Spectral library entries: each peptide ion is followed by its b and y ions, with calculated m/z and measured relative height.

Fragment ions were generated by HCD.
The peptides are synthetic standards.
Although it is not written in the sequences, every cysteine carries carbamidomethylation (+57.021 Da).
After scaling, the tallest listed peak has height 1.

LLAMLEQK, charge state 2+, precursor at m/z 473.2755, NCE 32
832.460=0.20 = y7
719.376=1.00 = y6
648.339=0.21 = y5
517.298=0.20 = y4
429.253=0.02 = b4
416.733=0.01 = y7(2+)
404.214=0.11 = y3
360.191=0.01 = y6(2+)
324.673=0.01 = y5(2+)
298.213=0.08 = b3
275.171=0.21 = y2
259.153=0.01 = y4(2+)
227.175=0.37 = b2
147.113=0.04 = y1

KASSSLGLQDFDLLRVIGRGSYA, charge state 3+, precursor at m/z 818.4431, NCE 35
1204.716=0.08 = y11
1163.114=0.59 = y22(2+)
1127.595=0.96 = y21(2+)
1084.079=0.36 = y20(2+)
1040.563=0.41 = y19(2+)
997.047=0.43 = y18(2+)
987.511=0.11 = b10
940.505=0.98 = y17(2+)
911.994=0.22 = y16(2+)
855.452=0.33 = y15(2+)
822.447=0.13 = y8
791.423=0.23 = y14(2+)
733.909=1.00 = y13(2+)
723.378=0.14 = y7
660.375=0.08 = y12(2+)
610.294=0.14 = y6
602.862=0.97 = y11(2+)
574.320=0.14 = b6
546.320=0.10 = y10(2+)
461.235=0.05 = b5
374.203=0.07 = b4
287.171=0.11 = b3
253.118=0.06 = y2
200.139=0.20 = b2

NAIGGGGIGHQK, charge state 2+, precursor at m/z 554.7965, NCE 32
923.506=0.22 = y10
810.422=1.00 = y9
753.400=0.12 = y8
696.379=0.07 = y7
639.357=0.03 = y6
497.775=0.03 = y11(2+)
469.252=0.09 = y4
462.257=0.17 = y10(2+)
412.230=0.05 = y3
405.714=0.13 = y9(2+)
356.193=0.02 = b4
299.171=0.25 = b3
275.171=0.03 = y2
186.087=0.44 = b2
147.113=0.07 = y1

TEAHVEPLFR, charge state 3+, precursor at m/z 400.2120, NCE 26
764.357=0.02 = b7
760.435=0.36 = y6
667.305=0.13 = b6
661.367=0.29 = y5
549.291=0.58 = y9(2+)
538.262=0.13 = b5
532.324=1.00 = y4
484.769=0.74 = y8(2+)
449.251=0.43 = y7(2+)
439.194=0.24 = b4
435.271=0.17 = y3
382.682=0.05 = b7(2+)
334.156=0.15 = b6(2+)
322.187=0.31 = y2
269.635=0.03 = b5(2+)
266.666=0.35 = y4(2+)
231.098=0.16 = b2
175.119=0.14 = y1

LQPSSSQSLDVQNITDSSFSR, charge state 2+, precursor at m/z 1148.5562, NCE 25
1870.878=0.01 = y17
1783.846=0.02 = y16
1713.829=0.01 = b16
1568.755=0.03 = y14
1497.754=0.02 = b14
1481.723=0.02 = y13
1368.639=0.06 = y12
1270.627=0.02 = b12
1253.612=0.04 = y11
1154.544=0.06 = y10
1142.569=0.02 = b11
1092.014=0.01 = y20(2+)
1043.500=0.02 = b10
1027.985=1.00 = y19(2+)
1026.485=0.05 = y9
928.473=0.02 = b9
912.442=0.02 = y8
815.389=0.01 = b8
799.358=0.07 = y7
728.357=0.02 = b7
698.310=0.03 = y6
600.299=0.01 = b6
583.283=0.04 = y5
513.267=0.01 = b5
496.251=0.01 = y4
409.219=0.01 = y3
262.151=0.01 = y2
242.150=0.06 = b2
175.119=0.01 = y1

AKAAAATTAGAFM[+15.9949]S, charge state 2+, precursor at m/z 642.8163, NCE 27
1085.493=0.03 = y12
1032.547=0.67 = b12
943.419=0.05 = y10
885.479=0.66 = b11
872.382=0.05 = y9
814.442=0.14 = b10
801.345=0.13 = y8
757.420=0.18 = b9
700.297=0.14 = y7
686.383=0.13 = b8
599.249=0.15 = y6
590.295=0.16 = b13(2+)
585.336=0.17 = b7
528.212=0.16 = y5
516.777=0.20 = b12(2+)
484.288=0.28 = b6
471.191=0.05 = y4
443.243=0.12 = b11(2+)
413.251=0.24 = b5
407.725=0.04 = b10(2+)
400.154=0.47 = y3
342.214=0.15 = b4
271.176=0.07 = b3
253.085=1.00 = y2
200.139=0.15 = b2
106.050=0.01 = y1

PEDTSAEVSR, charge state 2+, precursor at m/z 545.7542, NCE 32
993.448=0.65 = y9
864.406=1.00 = y8
749.379=0.37 = y7
648.331=0.35 = y6
561.299=0.21 = y5
490.262=0.09 = y4
361.219=0.05 = y3
342.130=0.32 = b3
262.151=0.20 = y2
227.103=0.59 = b2
175.119=0.13 = y1

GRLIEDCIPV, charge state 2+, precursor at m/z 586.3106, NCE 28
958.491=0.25 = y8
957.482=0.72 = b8
845.407=0.07 = y7
844.398=0.25 = b7
684.367=0.08 = b6
569.341=0.02 = b5
527.771=0.01 = b9(2+)
479.245=0.01 = b8(2+)
440.298=0.01 = b4
422.703=0.03 = b7(2+)
342.687=0.01 = b6(2+)
328.223=0.01 = y3
215.139=1.00 = y2
118.086=0.01 = y1

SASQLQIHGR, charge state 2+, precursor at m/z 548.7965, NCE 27
938.517=0.29 = y8
922.474=0.04 = b9
865.453=0.16 = b8
851.485=0.18 = y7
728.394=0.08 = b7
723.426=0.56 = y6
615.310=0.09 = b6
610.342=0.68 = y5
505.281=0.14 = y9(2+)
487.251=0.14 = b5
482.283=0.43 = y4
469.762=1.00 = y8(2+)
426.246=0.13 = y7(2+)
374.167=0.13 = b4
369.199=0.51 = y3
362.217=0.04 = y6(2+)
246.108=0.07 = b3
232.140=0.37 = y2
175.119=0.08 = y1
159.076=0.26 = b2

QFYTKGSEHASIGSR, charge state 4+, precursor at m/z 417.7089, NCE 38
1000.481=0.19 = y10
943.459=0.04 = y9
856.427=0.05 = y8
727.385=0.26 = y7
615.315=0.04 = y12(2+)
590.326=0.82 = y6
564.791=0.18 = y11(2+)
519.289=1.00 = y5
500.744=0.32 = y10(2+)
472.233=0.04 = y9(2+)
432.257=0.34 = y4
364.196=0.24 = y7(2+)
319.172=0.72 = y3
286.147=0.07 = y8(3+)
262.151=0.12 = y2
175.119=0.85 = y1